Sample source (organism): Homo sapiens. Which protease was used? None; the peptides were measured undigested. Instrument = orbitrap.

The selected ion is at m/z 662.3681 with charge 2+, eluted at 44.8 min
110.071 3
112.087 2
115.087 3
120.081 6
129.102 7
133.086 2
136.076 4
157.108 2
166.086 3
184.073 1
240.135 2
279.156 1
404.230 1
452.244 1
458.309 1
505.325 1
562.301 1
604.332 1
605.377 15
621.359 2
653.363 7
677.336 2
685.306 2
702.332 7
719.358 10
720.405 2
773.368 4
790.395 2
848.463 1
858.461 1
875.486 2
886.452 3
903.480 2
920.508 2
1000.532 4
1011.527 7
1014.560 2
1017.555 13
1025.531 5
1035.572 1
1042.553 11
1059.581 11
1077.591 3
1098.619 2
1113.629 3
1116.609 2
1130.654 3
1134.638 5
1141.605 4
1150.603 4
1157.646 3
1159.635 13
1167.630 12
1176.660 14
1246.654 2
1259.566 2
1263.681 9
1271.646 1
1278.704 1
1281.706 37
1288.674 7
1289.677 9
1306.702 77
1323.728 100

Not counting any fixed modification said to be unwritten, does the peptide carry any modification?
No.

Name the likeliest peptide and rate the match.
RRYQDAIRVF [99%]

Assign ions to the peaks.
166.086 -> y1; 605.377 -> y5; 720.405 -> y6; 848.463 -> y7; 1011.527 -> y8; 1167.630 -> y9; 604.332 -> b4; 719.358 -> b5; 790.395 -> b6; 903.480 -> b7; 452.244 -> b7²⁺; 1059.581 -> b8; 404.230 -> y3-NH3; 1150.603 -> y9-NH3; 702.332 -> b5-NH3; 773.368 -> b6-NH3; 886.452 -> b7-NH3; 1042.553 -> b8-NH3; 875.486 -> a7; 653.363 -> precursor-H2O²⁺; 1323.728 -> precursor; 112.087 -> R-NH3 immonium; 120.081 -> F immonium; 136.076 -> Y immonium

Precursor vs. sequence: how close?
Computed m/z 662.3677, giving +0.7 ppm error.